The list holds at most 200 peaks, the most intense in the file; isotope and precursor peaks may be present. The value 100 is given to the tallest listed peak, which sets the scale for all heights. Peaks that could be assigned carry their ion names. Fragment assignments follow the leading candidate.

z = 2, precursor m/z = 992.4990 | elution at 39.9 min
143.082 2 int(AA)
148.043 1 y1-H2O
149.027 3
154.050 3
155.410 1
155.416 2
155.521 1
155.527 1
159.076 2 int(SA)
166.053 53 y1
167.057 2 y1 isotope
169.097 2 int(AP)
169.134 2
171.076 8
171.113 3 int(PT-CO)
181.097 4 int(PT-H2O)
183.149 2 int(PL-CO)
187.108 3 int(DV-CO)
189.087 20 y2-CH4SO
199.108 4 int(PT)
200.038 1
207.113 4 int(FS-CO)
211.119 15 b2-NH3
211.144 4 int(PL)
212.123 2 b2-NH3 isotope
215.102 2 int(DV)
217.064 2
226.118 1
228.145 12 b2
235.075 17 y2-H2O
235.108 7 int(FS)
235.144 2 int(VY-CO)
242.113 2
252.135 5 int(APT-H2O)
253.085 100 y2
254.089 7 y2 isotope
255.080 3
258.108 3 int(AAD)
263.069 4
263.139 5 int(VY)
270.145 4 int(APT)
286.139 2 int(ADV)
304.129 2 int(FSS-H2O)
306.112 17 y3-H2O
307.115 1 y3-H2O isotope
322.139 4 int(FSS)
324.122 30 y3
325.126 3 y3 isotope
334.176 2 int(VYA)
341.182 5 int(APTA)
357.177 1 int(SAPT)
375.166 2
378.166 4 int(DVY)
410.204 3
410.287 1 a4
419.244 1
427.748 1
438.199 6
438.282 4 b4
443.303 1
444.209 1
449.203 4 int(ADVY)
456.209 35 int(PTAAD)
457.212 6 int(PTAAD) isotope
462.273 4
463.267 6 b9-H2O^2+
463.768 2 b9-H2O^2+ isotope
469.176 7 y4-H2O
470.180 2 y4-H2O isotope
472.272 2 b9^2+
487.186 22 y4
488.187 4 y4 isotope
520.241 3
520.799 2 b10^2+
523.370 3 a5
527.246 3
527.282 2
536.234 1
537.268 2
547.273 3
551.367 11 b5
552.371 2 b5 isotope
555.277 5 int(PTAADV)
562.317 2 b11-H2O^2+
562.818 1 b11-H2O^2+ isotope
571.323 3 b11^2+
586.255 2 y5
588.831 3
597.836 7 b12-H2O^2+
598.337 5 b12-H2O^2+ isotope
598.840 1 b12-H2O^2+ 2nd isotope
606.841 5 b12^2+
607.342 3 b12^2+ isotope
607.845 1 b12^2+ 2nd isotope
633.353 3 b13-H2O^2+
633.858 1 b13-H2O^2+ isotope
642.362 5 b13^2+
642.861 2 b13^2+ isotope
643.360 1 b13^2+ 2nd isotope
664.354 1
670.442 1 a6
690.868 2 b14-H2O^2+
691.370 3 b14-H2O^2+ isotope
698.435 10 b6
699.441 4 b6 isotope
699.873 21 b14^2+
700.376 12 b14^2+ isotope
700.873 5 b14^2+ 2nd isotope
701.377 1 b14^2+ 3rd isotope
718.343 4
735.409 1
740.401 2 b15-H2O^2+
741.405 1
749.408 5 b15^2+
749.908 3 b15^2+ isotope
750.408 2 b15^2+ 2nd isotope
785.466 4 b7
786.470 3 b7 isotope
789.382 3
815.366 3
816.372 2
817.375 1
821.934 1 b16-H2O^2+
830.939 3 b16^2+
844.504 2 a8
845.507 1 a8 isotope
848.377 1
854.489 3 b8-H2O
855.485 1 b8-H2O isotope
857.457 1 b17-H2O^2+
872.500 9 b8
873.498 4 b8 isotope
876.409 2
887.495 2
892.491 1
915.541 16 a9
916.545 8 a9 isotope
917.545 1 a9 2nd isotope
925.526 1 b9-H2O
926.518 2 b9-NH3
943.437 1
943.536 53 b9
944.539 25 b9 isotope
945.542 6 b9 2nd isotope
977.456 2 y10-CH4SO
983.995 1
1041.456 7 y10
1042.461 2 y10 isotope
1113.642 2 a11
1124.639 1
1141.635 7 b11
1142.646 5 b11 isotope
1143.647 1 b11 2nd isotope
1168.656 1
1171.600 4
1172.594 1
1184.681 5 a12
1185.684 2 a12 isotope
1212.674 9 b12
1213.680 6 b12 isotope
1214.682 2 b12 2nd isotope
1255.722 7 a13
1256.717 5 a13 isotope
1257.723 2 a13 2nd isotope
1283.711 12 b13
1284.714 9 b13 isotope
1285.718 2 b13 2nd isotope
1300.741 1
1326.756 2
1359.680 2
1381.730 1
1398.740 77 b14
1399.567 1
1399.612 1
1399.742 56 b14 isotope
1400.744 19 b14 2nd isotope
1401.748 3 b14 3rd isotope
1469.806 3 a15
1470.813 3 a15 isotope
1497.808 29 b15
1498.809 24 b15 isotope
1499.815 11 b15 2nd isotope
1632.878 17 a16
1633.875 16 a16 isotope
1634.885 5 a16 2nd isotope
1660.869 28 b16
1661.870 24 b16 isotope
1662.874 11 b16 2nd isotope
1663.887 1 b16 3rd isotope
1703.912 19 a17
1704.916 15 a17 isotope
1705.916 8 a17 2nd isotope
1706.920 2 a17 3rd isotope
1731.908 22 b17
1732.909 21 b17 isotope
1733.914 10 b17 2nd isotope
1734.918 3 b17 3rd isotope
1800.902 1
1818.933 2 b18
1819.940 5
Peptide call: ARPLLFSSAPTAADVYASM(ox), high, 99%
Mods: oxidation on M19; Chemical formula: C88H138N22O28S; Intensity explained: 92%; Peptide ends: one end was not made by the enzyme; Residues the ladder does not order: A1-R2, P3-L4

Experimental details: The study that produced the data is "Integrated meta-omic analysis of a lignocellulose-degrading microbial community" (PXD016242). Experimental condition: organism: SEM1b microbial consortium (Ruminiclostridium thermocellum, Coprothermobacter proteolyticus, Methanothermobacter thermautotrophicus and others); material: cells from culture; medium: spruce cellulose medium; time: 38 h. Digestion enzyme: trypsin. Spectra were acquired by HCD fragmentation; the instrument was Q Exactive.